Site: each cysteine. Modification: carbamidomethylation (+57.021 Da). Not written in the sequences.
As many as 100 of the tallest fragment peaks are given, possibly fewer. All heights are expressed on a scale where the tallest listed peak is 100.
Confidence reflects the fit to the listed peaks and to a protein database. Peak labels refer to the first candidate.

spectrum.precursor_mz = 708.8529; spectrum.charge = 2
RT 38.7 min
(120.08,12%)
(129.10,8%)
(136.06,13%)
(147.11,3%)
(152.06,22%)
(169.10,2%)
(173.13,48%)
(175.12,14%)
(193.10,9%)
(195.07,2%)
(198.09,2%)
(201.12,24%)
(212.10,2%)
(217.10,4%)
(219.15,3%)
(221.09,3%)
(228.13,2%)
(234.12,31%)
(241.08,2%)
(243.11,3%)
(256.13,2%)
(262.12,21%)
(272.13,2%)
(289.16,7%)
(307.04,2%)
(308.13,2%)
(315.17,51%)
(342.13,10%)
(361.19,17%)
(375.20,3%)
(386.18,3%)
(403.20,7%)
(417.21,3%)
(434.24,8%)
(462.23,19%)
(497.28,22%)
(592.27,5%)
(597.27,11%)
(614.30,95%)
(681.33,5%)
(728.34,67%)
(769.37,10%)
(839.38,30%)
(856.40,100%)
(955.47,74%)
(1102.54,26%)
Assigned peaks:
y(1) +R: 175.12
y(2) +N: 289.16
y(3) +N: 403.20
y(5) +PN: 614.30
y(6) +N: 728.34
y(7) +Q: 856.40
y(8) +V: 955.47
y(9) +F: 1102.54
b(2) +SI: 201.12
b(3) +N: 315.17
b(4) +F: 462.23
y(2)-NH3: 272.13
y(3)-NH3: 386.18
y(5)-NH3: 597.27
y(7)-NH3: 839.38
a(2): 173.13
a(4): 434.24
internal NP: 212.10
internal IN: 228.13
internal NF-CO: 234.12
internal QN: 243.11
internal NF: 262.12
internal NFV: 361.19
internal INF: 375.20
immonium F: 120.08
Sequence: SINFVQNPNNNR
Confidence in the match: high, 99%
Runners-up: n/a
Modified residues: none | Elemental formula: C59H93N21O20 | Calculated monoisotopic mass: 1415.6906 Da | Precursor error: +0.5 ppm | Matched intensity: 83% | Backbone bonds with an ion: 9 of 11 | Source protein: Tetratricopeptide repeat protein 1 (TTC1, Q99614) | Residues: 281-292 | Order not shown by the fragments: S1-I2, P8-N9

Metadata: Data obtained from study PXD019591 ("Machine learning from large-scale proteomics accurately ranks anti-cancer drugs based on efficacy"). The sample was sourced from Homo sapiens. Conditions of this sample: material: cancer cell line. The peptides result from digestion with trypsin. Tandem mass spectra were obtained on Q Exactive Plus.